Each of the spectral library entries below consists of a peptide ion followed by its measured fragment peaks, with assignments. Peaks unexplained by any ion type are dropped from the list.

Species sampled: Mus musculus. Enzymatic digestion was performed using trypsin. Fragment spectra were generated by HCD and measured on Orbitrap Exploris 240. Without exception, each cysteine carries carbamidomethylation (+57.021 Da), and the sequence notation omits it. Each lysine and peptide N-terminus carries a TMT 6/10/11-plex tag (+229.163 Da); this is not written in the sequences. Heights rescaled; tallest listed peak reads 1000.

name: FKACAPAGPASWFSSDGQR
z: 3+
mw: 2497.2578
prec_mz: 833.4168
mass: [1462.642, 1365.597, 1294.562, 1261.695, 1237.541, 1140.488, 1069.455, 1036.586, 1008.592, 982.421, 965.548, 937.554, 805.516, 796.345, 758.909, 749.907, 715.394, 649.279, 631.349, 602.838, 562.249, 518.796, 483.278, 360.193, 343.167, 230.166, 226.115, 175.116, 169.095, 159.089, 141.100, 120.079]
intensity: [309, 142, 296, 100, 185, 186, 281, 277, 195, 188, 249, 131, 109, 280, 161, 112, 195, 286, 589, 336, 134, 745, 553, 1000, 97, 440, 117, 369, 142, 105, 98, 137]
label: ["y14", "y13", "y12", "b8", "y11", "y10", "y9", "b5", "a5", "y8", "b4", "a4", "b3", "y7", "b11(2+)", "b11-H2O(2+)", "b10(2+)", "y6", "b8(2+)", "b7(2+)", "y5", "b5(2+)", "b4(2+)", "y3", "y3-NH3", "whole tag", "internal PAG", "y1", "internal AP", "W immonium", "internal AP-CO", "F immonium"]
Est. probability: 99%

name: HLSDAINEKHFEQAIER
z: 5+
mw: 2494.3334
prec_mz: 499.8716
mass: [1029.494, 892.437, 815.419, 753.398, 745.371, 727.361, 693.878, 682.361, 672.674, 616.332, 605.321, 601.342, 599.305, 543.948, 488.275, 480.307, 417.240, 377.203, 367.223, 341.685, 339.229, 332.680, 287.130, 284.172, 275.167, 274.099, 230.166, 203.063, 184.115, 175.116, 120.079, 110.070]
intensity: [169, 411, 173, 226, 355, 66, 126, 194, 74, 261, 63, 239, 98, 81, 192, 93, 92, 144, 1000, 259, 207, 72, 68, 156, 87, 137, 820, 128, 106, 321, 315, 765]
label: ["y8", "y7", "y11(2+)", "b5", "y6", "y6-H2O", "y9(2+)", "b4", "y15(3+)", "y5", "y13(3+)", "internal NEK", "y5-NH3", "y11(3+)", "y4", "b2", "y3", "b5(2+)", "b1", "b4(2+)", "a1", "b4-H2O(2+)", "y2-NH3", "b3(2+)", "b3-H2O(2+)", "internal SDA", "whole tag", "internal SD", "b1(2+)", "y1", "F immonium", "H immonium"]
Est. probability: 90%

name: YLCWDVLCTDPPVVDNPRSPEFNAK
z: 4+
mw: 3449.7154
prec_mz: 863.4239
mass: [1179.586, 1066.505, 1021.535, 967.437, 948.997, 948.496, 939.989, 934.501, 900.472, 899.970, 851.946, 851.446, 802.413, 801.912, 752.880, 752.378, 708.412, 694.866, 666.338, 638.346, 637.846, 633.002, 632.667, 508.268, 506.310, 447.306, 393.227, 377.106, 376.270, 302.109, 274.118, 230.166, 197.125, 169.131, 159.089, 133.041, 120.079]
intensity: [125, 349, 67, 978, 1000, 694, 100, 117, 413, 334, 108, 85, 187, 156, 106, 95, 68, 295, 412, 127, 110, 169, 109, 59, 186, 67, 125, 74, 120, 94, 61, 201, 74, 92, 155, 139, 57]
label: ["b7", "b6", "y7", "b5", "y15(2+)+i", "y15(2+)", "y15-NH3(2+)", "y6", "y14(2+)+i", "y14(2+)", "y13(2+)+i", "y13(2+)", "y12(2+)+i", "y12(2+)", "y11(2+)+i", "y11(2+)", "y4", "y10(2+)", "b3", "a3", "y9(2+)", "y15(3+)+i", "y15(3+)", "internal PPVVD", "b2", "y2", "b1", "internal CTD", "y1", "internal WD", "internal LC", "whole tag", "internal PV", "internal PV-CO", "W immonium", "C(cam) immonium", "F immonium"]
Est. probability: 99%

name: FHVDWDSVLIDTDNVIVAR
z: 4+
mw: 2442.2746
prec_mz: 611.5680
mass: [1215.577, 1116.509, 1098.495, 1029.478, 1002.503, 985.477, 887.480, 786.433, 728.380, 671.409, 613.357, 608.293, 599.289, 558.760, 557.367, 549.755, 515.245, 514.289, 506.239, 458.301, 457.733, 377.233, 364.694, 345.219, 302.108, 246.152, 230.166, 229.126, 213.157, 185.162, 175.116, 159.089, 120.079]
intensity: [77, 87, 76, 78, 140, 68, 99, 85, 370, 238, 149, 75, 188, 613, 133, 1000, 561, 235, 54, 512, 108, 69, 304, 208, 60, 76, 78, 85, 65, 72, 183, 129, 94]
label: ["b8", "b7", "b7-H2O", "b6", "y9", "y9-NH3", "y8", "y7", "b4", "y6", "b3", "b8(2+)", "b8-H2O(2+)", "b7(2+)", "y5", "b7-H2O(2+)", "b6(2+)", "b2", "b6-H2O(2+)", "y4", "b5(2+)", "b1", "b4(2+)", "y3", "internal DW", "y2", "whole tag", "y2-NH3", "internal VL", "internal VL-CO", "y1", "W immonium", "F immonium"]
Est. probability: 99%

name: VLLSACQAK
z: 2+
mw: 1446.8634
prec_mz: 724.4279
mass: [1119.621, 1072.585, 1006.538, 1001.549, 973.554, 893.457, 873.493, 845.498, 806.426, 735.390, 713.465, 695.454, 685.468, 642.429, 624.420, 575.362, 558.336, 555.398, 527.404, 447.306, 442.316, 414.322, 376.270, 329.234, 301.239, 230.167]
intensity: [337, 104, 291, 135, 51, 445, 107, 80, 228, 237, 133, 69, 45, 249, 48, 163, 49, 363, 64, 204, 522, 80, 285, 567, 354, 1000]
label: ["y8", "b8", "y7", "b7", "a7", "y6", "b6", "a6", "y5", "y4", "b5", "b5-H2O", "a5", "b4", "b4-H2O", "y3", "y3-NH3", "b3", "a3", "y2", "b2", "a2", "y1", "b1", "a1", "whole tag"]
Est. probability: 99%